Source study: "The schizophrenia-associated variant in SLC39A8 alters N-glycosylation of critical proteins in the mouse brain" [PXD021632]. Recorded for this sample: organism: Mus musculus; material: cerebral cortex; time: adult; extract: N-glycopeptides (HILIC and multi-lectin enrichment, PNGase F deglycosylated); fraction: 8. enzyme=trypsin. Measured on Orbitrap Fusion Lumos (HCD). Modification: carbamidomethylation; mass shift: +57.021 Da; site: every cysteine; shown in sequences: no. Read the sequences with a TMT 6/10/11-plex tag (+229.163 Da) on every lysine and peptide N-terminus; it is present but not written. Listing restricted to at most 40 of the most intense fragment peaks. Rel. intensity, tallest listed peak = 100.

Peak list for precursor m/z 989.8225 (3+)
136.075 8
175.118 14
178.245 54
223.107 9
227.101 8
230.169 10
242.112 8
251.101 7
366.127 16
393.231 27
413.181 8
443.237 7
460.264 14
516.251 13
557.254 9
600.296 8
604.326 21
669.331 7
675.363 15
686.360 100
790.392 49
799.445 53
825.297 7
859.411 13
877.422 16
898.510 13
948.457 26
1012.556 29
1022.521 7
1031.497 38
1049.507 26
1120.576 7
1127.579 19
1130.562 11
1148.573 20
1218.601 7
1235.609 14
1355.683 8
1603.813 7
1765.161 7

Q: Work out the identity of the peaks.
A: y1 +R = 175.12, y3 +WV = 460.26, y5 +PE = 686.36, y6 +L = 799.45, y7 +V = 898.51, y8 +N = 1012.56, y9 +D = 1127.58, y11 +DL = 1355.68, b1 +Y = 393.23, b3 +PN = 604.33, b4 +A = 675.36, b5 +D = 790.39, b6 +S = 877.42, b7 +A = 948.46, b8 +T = 1049.51, b9 +V = 1148.57, b10 +S = 1235.61, y3-NH3 = 443.24, y5-NH3 = 669.33, b6-H2O = 859.41, b8-H2O = 1031.50, b9-H2O = 1130.56, a9 = 1120.58, int(SY-CO) = 223.11, int(PE) = 227.10, int(SY) = 251.10, int(SYD) = 366.13, int(PEW) = 413.18, imm. Y = 136.08, tag ion = 230.17

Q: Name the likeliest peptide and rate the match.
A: YPNADSATVSYDVDLDNVLPEWVR - 99%

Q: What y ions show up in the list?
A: y1, y3, y5, y6, y7, y8, y9 and y11.

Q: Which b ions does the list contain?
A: b1, b3, b4, b5, b6, b7, b8, b9 and b10.

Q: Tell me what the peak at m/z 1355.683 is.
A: The m/z 1355.683 peak is y11, meaning the last 11 residues (DLDNVLPEWVR), charge 1+.